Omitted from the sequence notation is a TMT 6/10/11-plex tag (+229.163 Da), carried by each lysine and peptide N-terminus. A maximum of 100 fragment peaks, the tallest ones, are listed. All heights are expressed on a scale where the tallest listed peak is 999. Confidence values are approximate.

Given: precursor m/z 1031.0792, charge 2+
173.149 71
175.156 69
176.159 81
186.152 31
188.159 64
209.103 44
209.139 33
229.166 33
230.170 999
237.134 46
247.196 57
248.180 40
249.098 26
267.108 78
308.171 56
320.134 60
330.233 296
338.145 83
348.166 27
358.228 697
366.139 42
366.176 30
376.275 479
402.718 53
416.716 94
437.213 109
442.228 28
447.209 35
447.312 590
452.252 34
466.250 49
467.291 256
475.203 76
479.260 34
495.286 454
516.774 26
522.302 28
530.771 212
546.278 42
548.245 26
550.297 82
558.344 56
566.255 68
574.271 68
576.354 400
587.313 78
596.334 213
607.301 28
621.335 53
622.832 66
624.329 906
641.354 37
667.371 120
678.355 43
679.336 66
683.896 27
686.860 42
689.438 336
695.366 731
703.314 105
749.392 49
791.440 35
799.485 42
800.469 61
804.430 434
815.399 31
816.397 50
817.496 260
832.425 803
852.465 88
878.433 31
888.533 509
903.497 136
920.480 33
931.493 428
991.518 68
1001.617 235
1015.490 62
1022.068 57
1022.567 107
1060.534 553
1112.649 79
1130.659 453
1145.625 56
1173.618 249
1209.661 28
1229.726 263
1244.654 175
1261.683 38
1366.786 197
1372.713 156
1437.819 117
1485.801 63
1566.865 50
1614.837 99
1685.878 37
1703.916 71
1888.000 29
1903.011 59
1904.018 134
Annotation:
AH internal: 209.103
HV-CO internal: 209.139
whole tag: 230.170
HV internal: 237.134
HE-H2O internal: 249.098
HE internal: 267.108
AHV internal: 308.171
HEA-H2O internal: 320.134
a1: 330.233
HEA internal: 338.145
HVE-H2O internal: 348.166
b1: 358.228
HVE internal: 366.176
y1: 376.275
EAHV internal: 437.213
EIAQ internal: 442.228
y2: 447.312
a2: 467.291
HEAH internal: 475.203
HVEI internal: 479.260
b2: 495.286
b7++: 530.771
y3-H2O: 558.344
y3: 576.354
b8++: 587.313
a3: 596.334
b3-NH3: 607.301
b9++: 622.832
b3: 624.329
a4: 667.371
y10++: 683.896
b10++: 686.860
y4: 689.438
b4: 695.366
y5-H2O: 799.485
y5-NH3: 800.469
a5: 804.430
b5-NH3: 815.399
y5: 817.496
b5: 832.425
y13++: 852.465
y6: 888.533
a6: 903.497
b6: 931.493
y7: 1001.617
prec-H2O++: 1022.068
prec-NH3++: 1022.567
b7: 1060.534
y8-H2O: 1112.649
y8: 1130.659
a8: 1145.625
b8: 1173.618
y9: 1229.726
b9: 1244.654
y10: 1366.786
b10: 1372.713
y11: 1437.819
b11: 1485.801
y12: 1566.865
b12: 1614.837
b13: 1685.878
y13: 1703.916
Candidate: QHEAHVEIAQLEAK
Confidence: 99%
Close rivals: -
Modified residues: only the fixed ones
Molecular formula: C85[13C]8H151N23[15N]2O27
Monoisotopic mass: 2060.1420 Da
Explained intensity: 87%
Backbone bonds with an ion: 13 of 13
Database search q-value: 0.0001
Observed mass: 2060.144 Da

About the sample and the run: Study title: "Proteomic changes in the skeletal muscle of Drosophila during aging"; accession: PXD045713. Source species: Drosophila melanogaster. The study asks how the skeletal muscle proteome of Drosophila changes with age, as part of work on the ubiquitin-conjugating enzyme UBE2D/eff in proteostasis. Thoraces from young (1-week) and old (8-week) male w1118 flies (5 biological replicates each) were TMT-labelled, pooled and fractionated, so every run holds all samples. Conditions of this sample: run type: fraction series; strain: w1118; material: thorax (skeletal muscle), male; mixed conditions: age 1 week and 8 weeks; fraction: 6. The protein sample was treated with trypsin for digestion. Measured on Orbitrap Fusion (HCD).